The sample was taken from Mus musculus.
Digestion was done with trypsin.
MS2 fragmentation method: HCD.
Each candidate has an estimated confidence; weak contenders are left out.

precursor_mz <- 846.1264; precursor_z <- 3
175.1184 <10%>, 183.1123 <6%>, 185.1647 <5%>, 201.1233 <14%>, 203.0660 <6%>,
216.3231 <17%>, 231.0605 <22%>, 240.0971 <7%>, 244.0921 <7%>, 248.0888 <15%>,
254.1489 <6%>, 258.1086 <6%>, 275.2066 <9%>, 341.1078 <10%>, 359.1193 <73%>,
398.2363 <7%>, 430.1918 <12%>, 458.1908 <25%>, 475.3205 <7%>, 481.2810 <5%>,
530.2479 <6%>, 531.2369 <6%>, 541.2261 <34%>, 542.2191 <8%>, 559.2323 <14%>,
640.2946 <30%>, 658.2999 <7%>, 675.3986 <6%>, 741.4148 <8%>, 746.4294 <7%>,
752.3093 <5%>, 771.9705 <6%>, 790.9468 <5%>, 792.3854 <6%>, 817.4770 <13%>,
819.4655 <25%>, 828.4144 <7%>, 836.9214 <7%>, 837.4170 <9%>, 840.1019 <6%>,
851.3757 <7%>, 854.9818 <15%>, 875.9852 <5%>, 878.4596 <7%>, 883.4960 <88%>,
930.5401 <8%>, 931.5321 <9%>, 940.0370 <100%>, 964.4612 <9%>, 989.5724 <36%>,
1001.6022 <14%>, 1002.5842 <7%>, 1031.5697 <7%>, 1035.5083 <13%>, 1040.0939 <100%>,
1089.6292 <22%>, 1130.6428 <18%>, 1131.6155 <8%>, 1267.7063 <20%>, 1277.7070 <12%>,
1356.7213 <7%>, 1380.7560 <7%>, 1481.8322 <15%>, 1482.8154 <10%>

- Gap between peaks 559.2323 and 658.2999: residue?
  A residue mass of 99.0684, that of valine (V), matches the observed gap of 99.0676.

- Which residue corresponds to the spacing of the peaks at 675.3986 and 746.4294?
  The step is 71.0308; alanine (A) has residue mass 71.0371 and matches it.

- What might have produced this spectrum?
  DDQVTVIGAGVTLHEALAAAESLKK
Reliability: confident

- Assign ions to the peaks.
  183.11,VT-H2O internal
201.12,VT internal
203.07,a2
231.06,b2
244.09,DQ internal
275.21,y2
341.11,b3-H2O
359.12,b3
430.19,a4
458.19,b4
475.32,y4
531.24,a5
541.23,b5-H2O
542.22,b5-NH3
559.23,b5
640.29,b6-H2O
658.30,b6
675.40,y6
741.41,y14^2+
746.43,y7
790.95,y15^2+
817.48,y8
819.47,y16^2+
828.41,b8
854.98,y17^2+
883.50,y18^2+
931.53,y19-NH3^2+
940.04,y19^2+
989.57,y20^2+
1001.60,y10
1031.57,y21-NH3^2+
1040.09,y21^2+
1089.63,y22^2+
1130.64,y11
1267.71,y12
1481.83,y14